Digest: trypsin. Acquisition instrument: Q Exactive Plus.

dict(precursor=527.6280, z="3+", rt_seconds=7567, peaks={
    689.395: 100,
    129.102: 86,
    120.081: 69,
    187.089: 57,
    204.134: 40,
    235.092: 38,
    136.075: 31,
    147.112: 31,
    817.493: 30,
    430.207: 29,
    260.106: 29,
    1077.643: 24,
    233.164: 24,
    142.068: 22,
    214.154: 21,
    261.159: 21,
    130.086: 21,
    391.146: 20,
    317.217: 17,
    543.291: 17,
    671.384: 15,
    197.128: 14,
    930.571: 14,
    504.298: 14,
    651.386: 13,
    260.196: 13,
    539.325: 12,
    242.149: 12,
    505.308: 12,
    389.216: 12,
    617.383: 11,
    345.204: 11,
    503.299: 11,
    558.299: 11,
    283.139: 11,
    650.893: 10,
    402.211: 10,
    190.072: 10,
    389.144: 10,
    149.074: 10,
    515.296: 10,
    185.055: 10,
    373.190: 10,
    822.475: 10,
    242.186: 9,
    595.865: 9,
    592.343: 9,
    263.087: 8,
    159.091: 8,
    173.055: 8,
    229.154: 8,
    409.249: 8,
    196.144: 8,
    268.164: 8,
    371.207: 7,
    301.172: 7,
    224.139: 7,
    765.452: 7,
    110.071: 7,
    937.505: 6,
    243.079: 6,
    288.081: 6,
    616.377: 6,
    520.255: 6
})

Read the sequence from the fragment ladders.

Precursor (3+) at m/z 527.6280: neutral mass 1579.862 Da.

Here is the y series, read from the C-terminus and starting from water plus a proton (19.018):
y1 147.112: +128.094 = K
y2 260.196: +113.084 = L/I
y? 592.343: +332.147 = a gap that this step does not resolve
y? 689.395: +97.052 = P
y? 817.493: +128.098 = K
y? 930.571: +113.078 = L/I
y? 1077.643: +147.072 = F
What remains between the final y ion and the whole peptide (MH+)? 503.23 = a gap that this step does not resolve

The b series goes from the N-terminus, and its starting value is a proton (1.007):
b2 263.087: +262.080 = maybe D + F, or D + M(+15.99), or M + M; order not shown
b3 391.146: +128.059 = Q

b 391.146 plus y 1077.643 differs from the neutral mass plus two protons by 113.09 = L/I

Sequence with mass gaps: <262.080>QLFLKP<332.147>LK. L is written for L/I.

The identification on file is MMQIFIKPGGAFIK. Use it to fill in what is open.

- MM: calculated 262.081, observed 262.080
- GGAF: calculated 332.148, observed 332.147
Whole peptide: calculated 1579.862 Da, measured 1579.862.

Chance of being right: 0.99
Matched peaks: 689.40 -> y7 | 129.10 -> y1-H2O | 120.08 -> Imm-F | 204.13 -> y3++ | 235.09 -> a2 | 147.11 -> y1 | 817.49 -> y8 | 430.21 -> internal-PGGAF | 260.11 -> internal-MQ | 1077.64 -> y10 | 233.16 -> internal-IF-CO | 214.15 -> internal-QI-CO | 261.16 -> internal-IF | 130.09 -> y1-NH3 | 391.15 -> b3 | 543.29 -> internal-PGGAFI | 930.57 -> y9 | 651.39 -> y12-NH3++ | 260.20 -> y2 | 539.33 -> y10++ | 242.15 -> internal-QI | 389.22 -> internal-QIF | 345.20 -> y7++ | 283.14 -> internal-PGGA | 373.19 -> internal-MQI | 242.19 -> y2-H2O | 595.87 -> y11++ | 592.34 -> y6 | 263.09 -> b2 | 409.25 -> y8++ | 268.16 -> y5++ | 520.26 -> internal-MQIF